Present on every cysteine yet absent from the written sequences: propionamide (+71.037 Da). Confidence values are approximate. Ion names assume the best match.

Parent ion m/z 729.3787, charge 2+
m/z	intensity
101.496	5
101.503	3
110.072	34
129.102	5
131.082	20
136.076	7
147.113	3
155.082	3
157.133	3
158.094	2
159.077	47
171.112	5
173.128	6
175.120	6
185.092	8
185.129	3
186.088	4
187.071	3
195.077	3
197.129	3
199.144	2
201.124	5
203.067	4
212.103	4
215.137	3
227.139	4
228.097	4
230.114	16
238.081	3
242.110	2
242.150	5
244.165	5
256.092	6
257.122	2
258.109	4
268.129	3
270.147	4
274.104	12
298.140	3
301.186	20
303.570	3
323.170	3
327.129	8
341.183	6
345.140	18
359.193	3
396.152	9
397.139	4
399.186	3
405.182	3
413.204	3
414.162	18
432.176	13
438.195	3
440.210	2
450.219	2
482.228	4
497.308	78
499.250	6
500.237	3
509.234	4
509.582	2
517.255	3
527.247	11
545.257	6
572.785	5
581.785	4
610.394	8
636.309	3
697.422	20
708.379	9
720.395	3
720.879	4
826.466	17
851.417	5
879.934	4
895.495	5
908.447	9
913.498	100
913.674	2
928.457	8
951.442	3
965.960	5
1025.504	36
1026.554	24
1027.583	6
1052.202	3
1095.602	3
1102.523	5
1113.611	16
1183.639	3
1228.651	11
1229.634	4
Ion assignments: [(129.102, "y(1)-H2O"), (131.082, "a(2)"), (147.113, "y(1)"), (155.082, "GP internal"), (159.077, "b(2)"), (173.128, "SI-CO internal"), (187.071, "AD internal"), (197.129, "PV internal"), (201.124, "SI internal"), (203.067, "DS internal"), (212.103, "b(3)-H2O"), (227.139, "y(2)-NH3"), (230.114, "b(3)"), (244.165, "y(2)"), (256.092, "ADS-H2O internal"), (258.109, "AAD internal"), (274.104, "ADS internal"), (301.186, "y(3)"), (327.129, "b(4)-H2O"), (345.140, "b(4)"), (414.162, "b(5)-H2O"), (432.176, "b(5)"), (497.308, "y(5)"), (527.247, "b(6)-H2O"), (545.257, "b(6)"), (610.394, "y(6)"), (697.422, "y(7)"), (826.466, "y(8)"), (895.495, "y(9)-H2O"), (913.498, "y(9)"), (1095.602, "y(11)-H2O"), (1113.611, "y(11)"), (1228.651, "y(12)")]
Ranked matches:
1. SAADSISESIPVGPK | very high
Monoisotopic mass: 1456.7409 Da; Precursor error: +1.3 ppm; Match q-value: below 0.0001; Source protein: Ubiquitin carboxyl-terminal hydrolase (USP5, F1N3P2); Organism: Bos taurus; Neutral mass: 1456.743 Da; Order not shown by the fragments: S1-A2, P11-V12

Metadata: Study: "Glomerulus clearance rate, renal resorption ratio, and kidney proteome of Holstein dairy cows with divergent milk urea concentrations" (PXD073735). The sample analysed here came from Bos taurus. Experimental condition: strain: German Holstein; material: kidney cortex and medulla; medium: total mixed ration, 15% crude protein. Proteins were subjected to digestion with trypsin. These spectra were measured on Q Exactive HF.